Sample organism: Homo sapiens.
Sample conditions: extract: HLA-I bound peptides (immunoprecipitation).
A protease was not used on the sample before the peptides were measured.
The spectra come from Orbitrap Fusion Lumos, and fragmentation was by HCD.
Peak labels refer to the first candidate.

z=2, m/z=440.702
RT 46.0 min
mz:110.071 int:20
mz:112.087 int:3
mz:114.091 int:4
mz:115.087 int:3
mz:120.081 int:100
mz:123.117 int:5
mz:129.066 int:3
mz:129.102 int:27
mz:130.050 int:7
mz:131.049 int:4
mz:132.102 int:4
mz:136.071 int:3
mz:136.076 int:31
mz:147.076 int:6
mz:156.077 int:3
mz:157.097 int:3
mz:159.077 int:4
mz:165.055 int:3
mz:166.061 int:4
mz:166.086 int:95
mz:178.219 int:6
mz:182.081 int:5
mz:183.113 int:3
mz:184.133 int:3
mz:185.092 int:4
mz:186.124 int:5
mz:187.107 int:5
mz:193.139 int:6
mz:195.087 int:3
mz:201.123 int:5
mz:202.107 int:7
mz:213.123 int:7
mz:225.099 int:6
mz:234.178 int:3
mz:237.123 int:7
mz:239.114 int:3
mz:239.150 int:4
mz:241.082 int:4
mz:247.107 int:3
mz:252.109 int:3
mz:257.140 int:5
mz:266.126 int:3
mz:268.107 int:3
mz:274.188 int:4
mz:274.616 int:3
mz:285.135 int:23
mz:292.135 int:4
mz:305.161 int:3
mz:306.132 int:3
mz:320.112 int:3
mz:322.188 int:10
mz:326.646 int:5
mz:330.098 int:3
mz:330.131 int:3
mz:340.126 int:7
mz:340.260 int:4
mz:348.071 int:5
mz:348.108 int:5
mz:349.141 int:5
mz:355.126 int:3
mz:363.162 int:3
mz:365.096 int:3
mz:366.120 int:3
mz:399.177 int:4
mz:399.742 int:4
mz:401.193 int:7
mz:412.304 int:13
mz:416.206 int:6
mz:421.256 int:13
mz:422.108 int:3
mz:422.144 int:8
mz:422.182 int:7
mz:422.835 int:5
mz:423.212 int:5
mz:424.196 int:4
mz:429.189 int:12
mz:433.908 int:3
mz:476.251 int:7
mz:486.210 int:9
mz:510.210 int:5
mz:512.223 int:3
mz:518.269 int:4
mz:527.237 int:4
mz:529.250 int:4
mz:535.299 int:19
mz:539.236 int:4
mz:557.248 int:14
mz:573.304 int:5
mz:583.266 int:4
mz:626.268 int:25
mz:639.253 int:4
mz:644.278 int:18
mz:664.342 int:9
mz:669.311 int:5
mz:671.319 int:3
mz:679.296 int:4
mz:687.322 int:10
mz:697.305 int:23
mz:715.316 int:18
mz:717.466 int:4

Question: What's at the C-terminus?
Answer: F (phenylalanine).

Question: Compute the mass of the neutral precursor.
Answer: Multiplying (m/z − 1.00728) by 2 gives a neutral mass of 879.389 Da.

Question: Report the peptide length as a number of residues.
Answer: The peptide is 9 residues long.

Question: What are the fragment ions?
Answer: imm F (120.081), y1 (166.086), b7-18 (626.268), internal FH (285.135), b8-18 (697.305), imm H (110.071), b8 (715.316), b7 (644.278), b6 (557.248), b4 (429.189), a8 (687.322), b5 (486.210), y2 (237.123), a4 (401.193), internal FH-28 (257.140), b6-18 (539.236), internal AS (159.077), a6 (529.250), internal HG (195.087), internal HGA (266.126), internal GA (129.066)

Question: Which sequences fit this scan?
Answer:
1) GSFHGASAF | 99%

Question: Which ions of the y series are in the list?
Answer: y1 and y2.

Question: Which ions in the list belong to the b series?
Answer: b4, b5, b6, b7 and b8.

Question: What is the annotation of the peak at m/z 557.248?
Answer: You are looking at b6 at m/z 557.248, which corresponds to the first 6 residues (GSFHGA), charge 1+.

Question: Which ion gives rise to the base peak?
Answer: m/z 120.081 is due to imm F, that is, the immonium ion of phenylalanine.